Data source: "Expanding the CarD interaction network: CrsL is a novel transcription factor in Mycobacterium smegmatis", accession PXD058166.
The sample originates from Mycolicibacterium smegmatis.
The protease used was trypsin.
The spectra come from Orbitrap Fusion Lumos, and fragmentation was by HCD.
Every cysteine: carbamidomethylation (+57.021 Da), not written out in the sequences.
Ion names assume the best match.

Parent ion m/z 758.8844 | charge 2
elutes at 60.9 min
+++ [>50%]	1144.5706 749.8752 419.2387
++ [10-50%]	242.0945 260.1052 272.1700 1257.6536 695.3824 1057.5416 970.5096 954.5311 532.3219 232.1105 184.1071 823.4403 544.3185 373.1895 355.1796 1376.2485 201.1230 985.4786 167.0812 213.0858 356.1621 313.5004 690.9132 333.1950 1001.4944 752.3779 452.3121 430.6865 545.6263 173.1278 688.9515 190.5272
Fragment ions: [(272.1700, "y2"), (419.2387, "y3"), (532.3219, "y4"), (695.3824, "y5"), (823.4403, "y6"), (970.5096, "y7"), (1057.5416, "y8"), (1144.5706, "y9"), (1257.6536, "y10"), (260.1052, "b2"), (373.1895, "b3"), (242.0945, "b2-H2O"), (355.1796, "b3-H2O"), (356.1621, "b3-NH3"), (232.1105, "a2"), (749.8752, "parent-H2O^2"), (173.1278, "IS-CO internal"), (201.1230, "IS internal")]
Best candidate: QMISSFQYLFPR
Reliability: secure
Calculated monoisotopic mass: 1515.7544 Da
Precursor neutral mass: 1515.754 Da
Order not fixed by the main ion series: Q1-M2, P11-R12